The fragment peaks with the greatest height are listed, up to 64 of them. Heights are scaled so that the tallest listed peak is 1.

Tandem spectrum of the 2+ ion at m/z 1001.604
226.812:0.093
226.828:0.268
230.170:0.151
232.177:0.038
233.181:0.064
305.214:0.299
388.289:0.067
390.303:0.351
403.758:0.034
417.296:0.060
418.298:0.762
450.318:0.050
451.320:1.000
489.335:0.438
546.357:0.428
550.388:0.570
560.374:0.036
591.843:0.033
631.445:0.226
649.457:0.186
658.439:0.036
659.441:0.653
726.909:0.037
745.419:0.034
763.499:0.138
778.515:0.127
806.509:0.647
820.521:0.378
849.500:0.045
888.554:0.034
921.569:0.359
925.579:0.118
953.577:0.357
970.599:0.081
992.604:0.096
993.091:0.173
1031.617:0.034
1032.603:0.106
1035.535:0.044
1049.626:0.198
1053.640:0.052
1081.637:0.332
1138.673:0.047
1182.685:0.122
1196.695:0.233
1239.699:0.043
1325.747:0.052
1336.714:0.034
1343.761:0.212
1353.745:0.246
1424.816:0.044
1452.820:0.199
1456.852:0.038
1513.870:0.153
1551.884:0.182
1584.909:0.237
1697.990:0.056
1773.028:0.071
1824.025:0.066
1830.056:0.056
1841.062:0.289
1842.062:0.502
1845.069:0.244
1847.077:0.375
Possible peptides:
  (tmtpro)-IAGLFFQTGNVVK(tmtpro) - 0.99
PTMs: a TMTpro tag on the N-terminus and a TMTpro tag on K13
Chemical formula: C82[13C]14H154N18[15N]4O23
Calculated monoisotopic mass: 2001.1908 Da
Explained intensity: 77%
Protein: Tail-specific protease (prc, Q6MP94)
Location: 409-421
Taxon: Bdellovibrio bacteriovorus
Residues the ladder does not order: none
Identified fragments:
451.320  y1
550.388  y2
649.457  y3
763.499  y4
820.521  y5
921.569  y6
1049.626  y7
1196.695  y8
1343.761  y9
1456.852  y10
1513.870  y11
1584.909  y12
418.298  b1
489.335  b2
546.357  b3
659.441  b4
806.509  b5
953.577  b6
1081.637  b7
1182.685  b8
1239.699  b9
1353.745  b10
1452.820  b11
1551.884  b12
631.445  y3-H2O
1031.617  y7-H2O
1032.603  y7-NH3
1325.747  y9-H2O
1336.714  b10-NH3
390.303  a1
778.515  a5
925.579  a6
1053.640  a7
1424.816  a11
992.604  prec-H2O++
993.091  prec-NH3++
305.214  intact tag

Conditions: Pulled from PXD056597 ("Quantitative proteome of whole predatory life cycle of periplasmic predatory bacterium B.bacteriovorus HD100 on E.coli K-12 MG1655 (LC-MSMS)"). The sample under study is from Bdellovibrio bacteriovorus HD100. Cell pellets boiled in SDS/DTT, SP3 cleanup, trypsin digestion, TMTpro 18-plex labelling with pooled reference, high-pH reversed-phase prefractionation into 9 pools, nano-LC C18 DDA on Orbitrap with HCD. The protein sample was treated with trypsin for digestion. Measurements were performed with Orbitrap Fusion Lumos as the instrument.